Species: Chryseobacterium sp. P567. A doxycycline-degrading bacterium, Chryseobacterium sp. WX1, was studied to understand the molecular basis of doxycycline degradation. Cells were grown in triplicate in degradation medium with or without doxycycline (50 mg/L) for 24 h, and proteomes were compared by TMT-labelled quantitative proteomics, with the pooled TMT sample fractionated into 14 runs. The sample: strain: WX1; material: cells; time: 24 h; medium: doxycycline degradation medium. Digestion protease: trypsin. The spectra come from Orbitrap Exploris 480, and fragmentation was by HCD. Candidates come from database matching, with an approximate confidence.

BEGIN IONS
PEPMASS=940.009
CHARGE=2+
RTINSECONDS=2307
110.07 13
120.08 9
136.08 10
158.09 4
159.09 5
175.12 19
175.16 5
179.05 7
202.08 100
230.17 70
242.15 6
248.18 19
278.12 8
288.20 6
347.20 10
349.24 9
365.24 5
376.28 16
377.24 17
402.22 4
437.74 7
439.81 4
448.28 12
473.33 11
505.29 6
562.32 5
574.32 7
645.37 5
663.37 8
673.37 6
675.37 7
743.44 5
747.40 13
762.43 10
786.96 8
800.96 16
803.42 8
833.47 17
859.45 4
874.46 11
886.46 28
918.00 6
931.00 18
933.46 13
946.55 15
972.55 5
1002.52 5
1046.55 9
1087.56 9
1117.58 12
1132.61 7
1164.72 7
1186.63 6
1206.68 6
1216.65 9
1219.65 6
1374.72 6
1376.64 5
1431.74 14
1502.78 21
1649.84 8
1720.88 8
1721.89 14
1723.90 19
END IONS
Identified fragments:
175.12	y_1 +R
347.20	y_3 +AT
747.40	y_7
933.46	y_9 +GE
1046.55	y_10 +L
1117.58	y_11 +A
1216.65	y_12 +V
1374.72	y_14 +GT
1431.74	y_15 +G
1502.78	y_16 +A
377.24	b_1 +(+229.16)-F
448.28	b_2 +A
505.29	b_3 +G
562.32	b_4 +G
663.37	b_5 +T
762.43	b_6 +V
833.47	b_7 +A
946.55	b_8 +L
1132.61	b_10 +GE
1219.65	b_11 +S
158.09	y_1-NH3
349.24	a_1
931.00	parent-H2O++
242.15	int. ALG
120.08	imm F
230.17	tag ion
Putative peptide: (+229.16)-FAGGTVALGESIAEATR - 0.99
Modified residues: a TMT 6/10/11-plex tag on the N-terminus
Chemical formula: C79[13C]4H136N21[15N]O27
Matched intensity: 45%
Bond coverage: 12 of 16
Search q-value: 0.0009
Protein: Phosphoglycerate kinase (pgk, A0AAD0YX95)
Observed mass: 1878.003 Da
Specificity: one end was not made by the enzyme
Residues whose order the peaks leave open: G9-E10, I12-E14, A15-T16